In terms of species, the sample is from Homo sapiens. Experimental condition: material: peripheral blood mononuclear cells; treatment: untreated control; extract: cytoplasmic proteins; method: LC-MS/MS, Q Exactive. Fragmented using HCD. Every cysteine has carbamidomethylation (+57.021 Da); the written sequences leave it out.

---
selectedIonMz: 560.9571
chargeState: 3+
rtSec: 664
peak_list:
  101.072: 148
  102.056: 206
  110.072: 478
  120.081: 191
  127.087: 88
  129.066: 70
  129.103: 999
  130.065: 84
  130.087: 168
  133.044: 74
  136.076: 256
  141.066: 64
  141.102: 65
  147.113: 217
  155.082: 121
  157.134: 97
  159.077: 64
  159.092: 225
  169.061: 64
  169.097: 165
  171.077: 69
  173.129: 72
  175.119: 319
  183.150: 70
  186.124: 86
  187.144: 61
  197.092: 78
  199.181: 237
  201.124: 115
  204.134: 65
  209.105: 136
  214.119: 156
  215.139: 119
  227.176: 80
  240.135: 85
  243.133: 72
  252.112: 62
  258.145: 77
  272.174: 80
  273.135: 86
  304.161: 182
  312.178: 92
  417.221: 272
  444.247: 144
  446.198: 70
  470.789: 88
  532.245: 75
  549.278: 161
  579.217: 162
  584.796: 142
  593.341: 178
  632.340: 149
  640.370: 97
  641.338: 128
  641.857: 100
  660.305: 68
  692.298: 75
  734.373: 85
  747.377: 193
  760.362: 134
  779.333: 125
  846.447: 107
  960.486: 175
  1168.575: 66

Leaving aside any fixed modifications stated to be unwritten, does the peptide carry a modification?
No, none to report.

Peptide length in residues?
Length: 14 residues.

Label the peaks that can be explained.
mz,ion
417.221,y(3)
532.245,y(4)
747.377,y(6)
846.447,y(7)
960.486,y(8)
549.278,y(9)²⁺
1168.575,y(10)
584.796,y(10)²⁺
641.338,y(11)²⁺
734.373,y(12)²⁺
214.119,b(2)
129.066,y(1)-H2O
632.340,y(11)-H2O²⁺
197.092,b(2)-NH3
186.124,a(2)
101.072,immonium Q
110.072,immonium H
159.092,immonium W

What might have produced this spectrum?
VNWLAHNVSKDNRQ
Chance of being right: 99%

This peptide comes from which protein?
Phosphatidylinositol 4,5-bisphosphate 3-kinase catalytic subunit delta isoform (PIK3CD, O00329), residues 1031 to 1044.

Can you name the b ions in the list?
b2.